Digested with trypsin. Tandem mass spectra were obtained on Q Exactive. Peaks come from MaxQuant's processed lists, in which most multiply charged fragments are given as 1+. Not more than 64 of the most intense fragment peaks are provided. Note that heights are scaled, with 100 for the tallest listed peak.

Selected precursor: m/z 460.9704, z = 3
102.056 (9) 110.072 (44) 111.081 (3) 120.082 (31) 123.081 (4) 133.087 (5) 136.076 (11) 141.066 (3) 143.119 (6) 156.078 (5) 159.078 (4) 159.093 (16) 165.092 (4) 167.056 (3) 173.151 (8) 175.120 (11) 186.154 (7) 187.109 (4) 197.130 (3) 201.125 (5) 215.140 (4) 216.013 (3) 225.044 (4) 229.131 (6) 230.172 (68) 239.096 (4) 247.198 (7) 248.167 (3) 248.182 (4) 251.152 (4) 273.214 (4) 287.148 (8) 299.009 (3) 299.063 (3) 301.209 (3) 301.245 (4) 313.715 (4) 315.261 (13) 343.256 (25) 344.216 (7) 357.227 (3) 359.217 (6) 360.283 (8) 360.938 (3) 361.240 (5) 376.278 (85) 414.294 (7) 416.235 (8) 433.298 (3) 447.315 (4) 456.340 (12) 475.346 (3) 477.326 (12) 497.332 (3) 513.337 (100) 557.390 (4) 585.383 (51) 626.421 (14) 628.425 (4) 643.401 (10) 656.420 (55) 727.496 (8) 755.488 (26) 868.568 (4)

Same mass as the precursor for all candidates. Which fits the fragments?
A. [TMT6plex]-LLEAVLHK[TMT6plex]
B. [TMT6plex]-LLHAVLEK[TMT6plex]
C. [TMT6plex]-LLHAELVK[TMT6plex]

Answer: A

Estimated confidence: confident
Peak assignments: 102.06 -> imm E; 110.07 -> imm H; 230.17 -> cleaved tag; 251.15 -> int. LH; 313.72 -> y3++; 315.26 -> a1; 343.26 -> b1; 376.28 -> y1; 456.34 -> b2; 513.34 -> y2; 557.39 -> a3; 585.38 -> b3; 626.42 -> y3; 628.43 -> a4; 656.42 -> b4; 727.50 -> a5; 755.49 -> b5; 868.57 -> b6